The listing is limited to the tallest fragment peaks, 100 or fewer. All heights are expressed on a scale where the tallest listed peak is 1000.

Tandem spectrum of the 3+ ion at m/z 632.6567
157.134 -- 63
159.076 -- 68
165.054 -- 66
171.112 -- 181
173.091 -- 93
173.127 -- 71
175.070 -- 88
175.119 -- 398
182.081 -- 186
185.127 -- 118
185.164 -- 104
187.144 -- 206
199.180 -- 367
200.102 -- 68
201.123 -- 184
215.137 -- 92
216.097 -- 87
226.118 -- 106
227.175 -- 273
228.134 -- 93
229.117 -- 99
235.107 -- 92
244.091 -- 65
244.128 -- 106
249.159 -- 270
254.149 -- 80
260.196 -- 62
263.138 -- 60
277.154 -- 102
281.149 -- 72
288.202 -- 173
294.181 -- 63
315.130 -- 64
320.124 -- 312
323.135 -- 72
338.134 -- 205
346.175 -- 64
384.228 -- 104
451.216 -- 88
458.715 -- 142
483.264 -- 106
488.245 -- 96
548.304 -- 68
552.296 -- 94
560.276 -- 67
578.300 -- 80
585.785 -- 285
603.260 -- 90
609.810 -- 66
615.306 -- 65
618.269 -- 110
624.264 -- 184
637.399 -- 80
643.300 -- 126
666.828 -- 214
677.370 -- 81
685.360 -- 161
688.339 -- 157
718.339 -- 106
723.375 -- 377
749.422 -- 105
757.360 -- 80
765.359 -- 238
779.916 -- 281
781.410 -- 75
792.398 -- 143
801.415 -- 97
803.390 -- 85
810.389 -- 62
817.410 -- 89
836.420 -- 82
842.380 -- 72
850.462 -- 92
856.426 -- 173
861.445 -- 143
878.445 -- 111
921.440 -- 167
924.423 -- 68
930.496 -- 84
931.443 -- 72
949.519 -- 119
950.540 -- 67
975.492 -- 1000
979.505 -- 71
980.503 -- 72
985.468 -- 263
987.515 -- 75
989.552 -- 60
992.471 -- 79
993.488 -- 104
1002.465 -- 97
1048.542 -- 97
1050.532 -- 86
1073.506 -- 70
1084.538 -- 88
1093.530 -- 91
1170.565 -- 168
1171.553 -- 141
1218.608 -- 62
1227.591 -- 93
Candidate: SSYLINDKPLSC[+57.0215]ETLR - firm, 99%
PTMs: carbamidomethylation on C12; Precursor error: +1.3 ppm; Bonds covered: 12 of 15; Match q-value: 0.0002; Measured neutral mass: 1894.948 Da; Residues the ladder does not order: C12-T14
What each peak is:
* 175.119 = y1
* 288.202 = y2
* 765.359 = y6
* 878.445 = y7
* 975.492 = y8
* 488.245 = y8++
* 552.296 = y9++
* 1218.608 = y10
* 666.828 = y11++
* 723.375 = y12++
* 779.916 = y13++
* 861.445 = y14++
* 175.070 = b2
* 338.134 = b3
* 451.216 = b4
* 609.810 = b11++
* 320.124 = b3-H2O
Further peaks fit a co-eluting peptide: GITAEDVNAAFR [z=2] - b2 171.112, y5 578.300, y6 677.370, y7 792.398, y8 921.440, y9 992.471, y10 1093.530

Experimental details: Biological source: Nicotiana benthamiana. Sample details: material: leaf; treatment: biotin labelling; time: 30 min; extract: streptavidin enrichment of biotinylated proteins. Protein digestion was performed with trypsin. The peptide ions were fragmented by HCD; the mass spectrometer was Q Exactive.